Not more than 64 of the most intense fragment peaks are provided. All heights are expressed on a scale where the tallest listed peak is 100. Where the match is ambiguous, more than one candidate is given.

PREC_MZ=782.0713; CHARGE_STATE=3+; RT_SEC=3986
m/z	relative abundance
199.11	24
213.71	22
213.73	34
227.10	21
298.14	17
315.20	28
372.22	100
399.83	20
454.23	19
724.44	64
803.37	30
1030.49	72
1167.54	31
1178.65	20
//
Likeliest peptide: SERPAFDLNHPEAGVPVGVGPAK
Conf.: high
Modifications: none
Molecular formula: C104H162N30O32
Explained intensity: 81%
Backbone bonds with an ion: 6 of 22
Observed mass: 2343.192 Da
Explained peaks:
315.20 y3
372.22 y4
724.44 y8
803.37 b7
1030.49 b9
1167.54 b10
199.11 int. PE-28
227.10 int. PE
298.14 int. PEA
454.23 int. PEAGV

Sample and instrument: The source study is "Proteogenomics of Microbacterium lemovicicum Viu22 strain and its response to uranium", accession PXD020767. The material is from Microbacterium sp. LEw-1055. Experimental condition: strain: Viu22. The peptides result from digestion with trypsin. Instrument of acquisition: Q Exactive HF.